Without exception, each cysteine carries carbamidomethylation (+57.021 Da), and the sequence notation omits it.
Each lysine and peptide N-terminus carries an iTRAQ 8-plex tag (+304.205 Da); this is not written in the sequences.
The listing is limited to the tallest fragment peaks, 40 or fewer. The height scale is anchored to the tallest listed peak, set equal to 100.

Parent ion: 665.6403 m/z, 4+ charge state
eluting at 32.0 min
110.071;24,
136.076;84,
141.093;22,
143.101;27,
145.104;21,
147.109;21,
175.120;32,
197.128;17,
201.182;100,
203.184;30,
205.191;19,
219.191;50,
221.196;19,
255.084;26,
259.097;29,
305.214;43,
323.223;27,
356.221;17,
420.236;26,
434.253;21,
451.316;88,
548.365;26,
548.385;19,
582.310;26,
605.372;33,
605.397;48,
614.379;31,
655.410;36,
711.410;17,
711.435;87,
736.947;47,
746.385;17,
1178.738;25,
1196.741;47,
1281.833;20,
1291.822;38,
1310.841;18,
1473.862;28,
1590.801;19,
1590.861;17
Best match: KISATSIYFESLPYK
Chance of being right: 0.90
Mods: only the fixed ones; Theoretical neutral mass: 2658.5401 Da; Backbone bonds with an ion: 6 of 14; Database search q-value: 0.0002; Neutral mass: 2658.532 Da; Residues the ladder does not order: K1-S6, F9-L12
Matched peaks:
136.076: imm Y
356.221: y3++
451.316: y1
614.379: y2
655.410: b7++
711.435: y3
736.947: b8++
1178.738: b6-H2O
1196.741: b6
1291.822: b7-H2O

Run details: Sample from Arachis hypogaea. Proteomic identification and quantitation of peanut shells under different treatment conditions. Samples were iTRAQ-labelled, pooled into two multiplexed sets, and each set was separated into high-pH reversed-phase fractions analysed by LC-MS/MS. The sample: run type: fraction series; material: shell; extract: high-pH reversed-phase peptide fraction; itraq channels: mixed treatment conditions. Protein digestion was performed with trypsin. The mass spectrometer used for acquisition was TripleTOF 5600.